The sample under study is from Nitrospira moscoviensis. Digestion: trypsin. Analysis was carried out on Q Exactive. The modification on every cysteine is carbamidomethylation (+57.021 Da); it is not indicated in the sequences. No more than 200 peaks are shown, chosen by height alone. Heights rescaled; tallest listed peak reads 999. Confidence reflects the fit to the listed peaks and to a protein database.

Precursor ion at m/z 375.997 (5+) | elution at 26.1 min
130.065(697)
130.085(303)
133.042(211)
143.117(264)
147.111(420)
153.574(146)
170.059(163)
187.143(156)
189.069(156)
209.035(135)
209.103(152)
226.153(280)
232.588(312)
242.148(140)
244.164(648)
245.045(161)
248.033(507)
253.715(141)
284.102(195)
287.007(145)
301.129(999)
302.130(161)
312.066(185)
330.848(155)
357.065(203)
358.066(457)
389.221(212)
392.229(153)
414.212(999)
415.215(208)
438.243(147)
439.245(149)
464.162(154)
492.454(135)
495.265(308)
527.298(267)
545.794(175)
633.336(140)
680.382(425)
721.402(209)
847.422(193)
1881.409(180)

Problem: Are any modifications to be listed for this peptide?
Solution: No modifications to list.

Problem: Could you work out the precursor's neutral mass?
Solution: 1874.949 Da, which is the difference m/z − 1.00728 multiplied by 5.

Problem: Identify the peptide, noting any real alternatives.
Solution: YHILVCTNSRPPGHPK
Conf.: confident, 99%
Other contenders: none close

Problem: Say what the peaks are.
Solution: 130.085 (y1-NH3+); 133.042 (imm(C(cam))); 147.111 (y1+); 226.153 (y2-H2O+); 244.164 (y2+); 301.129 (b2+); 302.130 (b2+ iso1); 414.212 (b3+); 415.215 (b3+ iso1); 438.243 (y4+); 495.265 (y9++); 527.298 (b4+); 545.794 (y10++)